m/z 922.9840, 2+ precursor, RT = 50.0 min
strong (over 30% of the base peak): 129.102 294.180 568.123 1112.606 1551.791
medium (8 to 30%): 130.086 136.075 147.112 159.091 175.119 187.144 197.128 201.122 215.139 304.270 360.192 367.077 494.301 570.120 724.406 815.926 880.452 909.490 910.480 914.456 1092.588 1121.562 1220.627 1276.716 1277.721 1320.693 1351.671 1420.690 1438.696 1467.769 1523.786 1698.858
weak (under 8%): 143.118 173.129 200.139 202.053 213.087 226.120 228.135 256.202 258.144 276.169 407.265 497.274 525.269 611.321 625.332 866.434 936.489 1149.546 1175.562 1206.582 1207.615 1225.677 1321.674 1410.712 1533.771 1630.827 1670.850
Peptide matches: {"ITYFLDRPDVMSLFK": "99%"}
Intensity explained: 61% | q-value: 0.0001 | Order taken from the database: P8-D9
Peak labels:
294.180  y2
129.102  y1-H2O
1551.791  b13
147.112  y1
136.075  imm(Y)
1121.562  b9
1438.696  b12
1523.786  a13
130.086  y1-NH3
215.139  b2
1420.690  b12-H2O
360.192  b3-H2O
1220.627  b10
1351.671  b11
1092.588  y9
494.301  y4
1320.693  y11
1698.858  b14
724.406  y6
815.926  y13(2+)
201.122  internal SL
187.144  a2
909.490  b7
914.456  precursor-NH3(2+)
1467.769  y12
197.128  b2-H2O
1207.615  y10
1670.850  a14
866.434  y14(2+)
936.489  y8
407.265  y3
276.169  y2-H2O
1410.712  a12
525.269  b4
1533.771  b13-H2O
1630.827  y13
625.332  y5
173.129  internal SL-CO
497.274  a4
213.087  internal PD

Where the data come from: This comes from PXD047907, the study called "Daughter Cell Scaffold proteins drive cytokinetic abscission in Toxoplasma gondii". Sample source (organism): Toxoplasma gondii GT1. Conditions of this sample: material: tachyzoites. Digestion of the proteins employed trypsin. Tandem mass spectra were obtained on Q Exactive.